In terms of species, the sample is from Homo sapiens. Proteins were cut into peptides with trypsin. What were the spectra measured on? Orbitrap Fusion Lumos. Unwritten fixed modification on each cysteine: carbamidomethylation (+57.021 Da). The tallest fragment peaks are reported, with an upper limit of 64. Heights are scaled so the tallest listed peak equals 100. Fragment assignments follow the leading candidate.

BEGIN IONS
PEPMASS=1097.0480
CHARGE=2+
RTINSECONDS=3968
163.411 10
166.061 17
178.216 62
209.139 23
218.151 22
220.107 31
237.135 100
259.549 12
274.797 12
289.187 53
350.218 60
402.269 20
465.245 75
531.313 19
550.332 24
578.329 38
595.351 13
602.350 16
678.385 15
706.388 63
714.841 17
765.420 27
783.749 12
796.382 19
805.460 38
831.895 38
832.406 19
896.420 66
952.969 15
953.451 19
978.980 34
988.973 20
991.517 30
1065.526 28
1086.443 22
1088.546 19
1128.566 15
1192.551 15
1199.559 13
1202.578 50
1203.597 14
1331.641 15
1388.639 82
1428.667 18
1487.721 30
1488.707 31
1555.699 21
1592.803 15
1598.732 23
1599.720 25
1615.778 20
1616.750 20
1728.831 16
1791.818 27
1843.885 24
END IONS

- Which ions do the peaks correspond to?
  218.151	y2
289.187	y3
402.269	y4
531.313	y5
602.350	y6
765.420	y7
1065.526	y10
1202.578	y11
1331.641	y12
1388.639	y13
1487.721	y14
1615.778	y15
1728.831	y16
1843.885	y17
978.980	y18 2+
237.135	b2
350.218	b3
465.245	b4
578.329	b5
706.388	b6
805.460	b7
991.517	b9
1128.566	b10
1428.667	b13
714.841	b13 2+
796.382	b14 2+
831.895	b15 2+
1791.818	b16
896.420	b16 2+
952.969	b17 2+
1598.732	y15-NH3
209.139	a2
550.332	a5
1088.546	prec-NH3 2+

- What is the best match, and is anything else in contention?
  {"VHLDIQVGEHANDYAEIAAK": "99%"}

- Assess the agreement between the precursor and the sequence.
  Error -2.2 ppm vs. calculated m/z 1097.0504.

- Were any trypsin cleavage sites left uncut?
  None were missed.

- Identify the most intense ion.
  Identity of m/z 237.135: b2 - the first 2 residues (VH), charge 1+.

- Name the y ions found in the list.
  y2, y3, y4, y5, y6, y7, y10, y11, y12, y13, y14, y15, y16, y17 and y18.